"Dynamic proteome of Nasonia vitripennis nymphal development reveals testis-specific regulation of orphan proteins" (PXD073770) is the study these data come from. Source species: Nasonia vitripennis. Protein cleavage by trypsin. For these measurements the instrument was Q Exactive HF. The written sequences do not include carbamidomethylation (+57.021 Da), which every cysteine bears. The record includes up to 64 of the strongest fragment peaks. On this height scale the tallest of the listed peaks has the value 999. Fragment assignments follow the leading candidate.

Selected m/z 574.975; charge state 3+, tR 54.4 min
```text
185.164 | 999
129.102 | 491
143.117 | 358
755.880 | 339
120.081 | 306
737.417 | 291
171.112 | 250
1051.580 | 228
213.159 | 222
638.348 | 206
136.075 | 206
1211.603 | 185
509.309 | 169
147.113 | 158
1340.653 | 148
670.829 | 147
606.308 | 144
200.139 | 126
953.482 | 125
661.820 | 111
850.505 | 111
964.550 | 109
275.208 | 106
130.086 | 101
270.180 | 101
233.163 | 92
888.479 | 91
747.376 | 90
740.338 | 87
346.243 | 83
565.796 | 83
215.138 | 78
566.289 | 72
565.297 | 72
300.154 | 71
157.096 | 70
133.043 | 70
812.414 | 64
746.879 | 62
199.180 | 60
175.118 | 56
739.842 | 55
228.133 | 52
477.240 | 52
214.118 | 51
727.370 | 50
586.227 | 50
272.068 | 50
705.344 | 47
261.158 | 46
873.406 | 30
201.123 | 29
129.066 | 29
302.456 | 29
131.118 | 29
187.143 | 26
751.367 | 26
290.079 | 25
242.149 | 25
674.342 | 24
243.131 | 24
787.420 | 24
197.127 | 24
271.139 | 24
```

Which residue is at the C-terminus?
K (lysine).

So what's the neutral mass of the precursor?
It comes to 1721.903 Da, via (m/z − 1.00728) × 3.

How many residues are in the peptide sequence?
15 residues in total.

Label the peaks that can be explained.
y1-H2O 129.102
y1-NH3 130.086
immonium C(cam) 133.043
immonium Y 136.075
int(IG-CO) 143.117
y1 147.113
int(IG) 171.112
a2 185.164
int(AK) 200.139
b2 213.159
int(IE-CO) 215.138
int(NI) 228.133
int(IE) 243.131
b3 270.180
int(EC-H2O) 272.068
y2 275.208
int(EC) 290.079
int(GIE) 300.154
y3 346.243
y4 509.309
y10++ 606.308
y5 638.348
y11-H2O++ 661.820
y11++ 670.829
y12++ 727.370
y6 737.417
y13-H2O++ 746.879
y13-NH3++ 747.376
y13++ 755.880
y14++ 812.414
y7 850.505
b8 873.406
y8 964.550
y9 1051.580
y10 1211.603
y11 1340.653

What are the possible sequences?
VIGIECSNIVEYAKK
Confidence: 99%

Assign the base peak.
The peak at m/z 185.164 is the ion a2, which here means the first 2 residues (VI), charge 1+, minus CO.